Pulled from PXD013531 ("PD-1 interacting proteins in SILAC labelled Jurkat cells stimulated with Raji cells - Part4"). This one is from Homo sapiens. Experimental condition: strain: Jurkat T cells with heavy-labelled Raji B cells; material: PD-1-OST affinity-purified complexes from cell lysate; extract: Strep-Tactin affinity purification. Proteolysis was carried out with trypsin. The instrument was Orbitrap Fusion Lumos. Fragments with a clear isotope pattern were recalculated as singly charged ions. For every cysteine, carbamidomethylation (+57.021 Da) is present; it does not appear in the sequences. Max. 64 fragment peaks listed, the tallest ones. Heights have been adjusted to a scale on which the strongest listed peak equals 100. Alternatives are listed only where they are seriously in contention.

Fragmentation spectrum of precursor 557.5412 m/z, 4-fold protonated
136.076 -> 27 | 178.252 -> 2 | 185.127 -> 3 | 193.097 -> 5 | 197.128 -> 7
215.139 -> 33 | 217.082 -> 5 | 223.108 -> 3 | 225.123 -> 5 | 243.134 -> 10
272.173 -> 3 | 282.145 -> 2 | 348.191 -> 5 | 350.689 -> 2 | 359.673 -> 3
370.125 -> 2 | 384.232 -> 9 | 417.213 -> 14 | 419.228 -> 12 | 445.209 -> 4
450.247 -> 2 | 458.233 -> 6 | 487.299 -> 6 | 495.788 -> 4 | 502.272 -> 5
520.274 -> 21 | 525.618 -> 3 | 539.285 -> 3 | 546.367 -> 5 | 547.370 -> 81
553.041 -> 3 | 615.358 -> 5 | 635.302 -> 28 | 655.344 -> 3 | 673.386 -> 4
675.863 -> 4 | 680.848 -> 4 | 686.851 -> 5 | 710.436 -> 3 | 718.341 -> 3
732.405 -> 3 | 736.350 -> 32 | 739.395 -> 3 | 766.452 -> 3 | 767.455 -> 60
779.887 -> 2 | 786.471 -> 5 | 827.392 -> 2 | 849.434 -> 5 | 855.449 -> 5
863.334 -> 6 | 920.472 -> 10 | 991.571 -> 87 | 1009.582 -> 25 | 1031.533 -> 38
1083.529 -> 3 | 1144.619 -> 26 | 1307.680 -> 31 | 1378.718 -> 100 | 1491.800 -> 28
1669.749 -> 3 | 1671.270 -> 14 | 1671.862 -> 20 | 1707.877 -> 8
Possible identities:
* K(+8)R(+10)HEMPPHIYAITDTAYR(+10) (0.99)
Modifications: a heavy SILAC label on K1, a heavy SILAC label on R2 and a heavy SILAC label on R18 | Molecular formula: C80[13C]18H151N19[15N]10O27S | Mass error: -0.2 ppm | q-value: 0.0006 | Source protein: Myosin-9 (MYH9, P35579) | Taxon: Homo sapiens | Residues the ladder does not order: K1-M5, P6-H8
Explained peaks:
- 136.076: imm(Y)
- 185.127: y1
- 197.128: internal-IT-18
- 215.139: internal-IT
- 217.082: internal-TD
- 348.191: y2
- 350.689: b5(2+)
- 359.673: y6-18(2+)
- 419.228: y3
- 520.274: y4
- 553.041: precursor-18(4+)
- 635.302: y5
- 718.341: y6-18
- 736.350: y6
- 849.434: y7
- 920.472: y8
- 1031.533: b8
- 1083.529: y9
- 1144.619: b9
- 1307.680: b10
- 1378.718: b11
- 1491.800: b12
- 1707.877: b14